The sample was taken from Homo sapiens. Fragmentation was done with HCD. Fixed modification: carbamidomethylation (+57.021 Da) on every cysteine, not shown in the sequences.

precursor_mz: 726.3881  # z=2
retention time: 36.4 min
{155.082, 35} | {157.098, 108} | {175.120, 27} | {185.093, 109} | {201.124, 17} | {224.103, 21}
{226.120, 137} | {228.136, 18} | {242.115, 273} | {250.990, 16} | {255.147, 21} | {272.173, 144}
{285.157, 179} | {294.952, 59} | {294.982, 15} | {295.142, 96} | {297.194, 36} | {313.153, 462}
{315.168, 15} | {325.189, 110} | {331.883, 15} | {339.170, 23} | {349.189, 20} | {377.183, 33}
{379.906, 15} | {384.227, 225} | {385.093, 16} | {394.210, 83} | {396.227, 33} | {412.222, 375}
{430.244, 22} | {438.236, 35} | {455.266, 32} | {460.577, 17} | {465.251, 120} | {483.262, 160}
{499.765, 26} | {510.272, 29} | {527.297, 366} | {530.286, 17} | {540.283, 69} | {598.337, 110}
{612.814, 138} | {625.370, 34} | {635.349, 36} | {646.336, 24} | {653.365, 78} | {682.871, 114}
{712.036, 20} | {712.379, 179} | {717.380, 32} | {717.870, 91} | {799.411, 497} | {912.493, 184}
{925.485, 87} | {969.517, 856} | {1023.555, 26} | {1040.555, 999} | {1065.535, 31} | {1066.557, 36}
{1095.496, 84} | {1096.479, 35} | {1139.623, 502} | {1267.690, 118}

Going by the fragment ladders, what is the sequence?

Precursor neutral mass is 1450.762 Da (m/z 726.3881, charge state 2+).

In the y series, reading runs from the C-terminus and begins at water plus a proton (19.018):
y1 175.120: +156.102 = R
y2 272.173: +97.053 = P
y4 430.244: +158.071 = a gap that fits A + S, or G + T (order open)
y5 527.297: +97.053 = P
y6 598.337: +71.040 = A
y7 712.379: +114.042 = N
y8 799.411: +87.032 = S
y9 912.493: +113.082 = L/I
y10 969.517: +57.024 = G
y11 1040.555: +71.038 = A
y12 1139.623: +99.068 = V
y 1267.690: +128.067 = a gap that fits Q, or A + G (order open)
End of the y ladder to MH+: 184.08 = a gap that fits P + S (order open)

b-ion ladder, read starting at the N-terminus, from a single proton (1.007):
b2 185.093: +184.086 = a gap that fits P + S (order open)
b3 242.115: +57.022 = G
b4 313.153: +71.038 = A
b5 412.222: +99.069 = V
b6 483.262: +71.040 = A
b7 540.283: +57.021 = G
b8 653.365: +113.082 = L/I
b 925.485: +272.120 = unidentified residues

The steps fix [184.086 Da]GAVAGLSNAP[158.071 Da]PR, where a mass stands for residues that they leave open. Each L may be isoleucine.

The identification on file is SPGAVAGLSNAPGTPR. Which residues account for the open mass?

SP weighs 184.085, for the gap of 184.086.
GT weighs 158.069, for the gap of 158.071.
The whole peptide comes to 1450.753 Da, against 1450.762 measured.

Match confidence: confident
Fragment matches: 155.082 int. PG, 157.098 a2, 175.120 y1, 185.093 b2, 201.124 int. LS, 224.103 b3-H2O, 226.120 int. PGA, 228.136 int. GAV, 242.115 b3, 255.147 y2-NH3, 272.173 y2, 285.157 a4, 295.142 b4-H2O, 313.153 b4, 315.168 int. LSN, 325.189 int. PGAV, 384.227 a5, 394.210 b5-H2O, 396.227 int. PGAVA, 412.222 b5, 430.244 y4, 455.266 a6, 465.251 b6-H2O, 483.262 b6, 510.272 y5-NH3, 527.297 y5, 540.283 b7, 598.337 y6, 625.370 a8, 635.349 b8-H2O, 653.365 b8, 682.871 y15²⁺, 712.379 y7, 717.380 prec-H2O²⁺, 717.870 prec-NH3²⁺, 799.411 y8, 912.493 y9, 925.485 b11, 969.517 y10, 1040.555 y11, 1139.623 y12, 1267.690 y14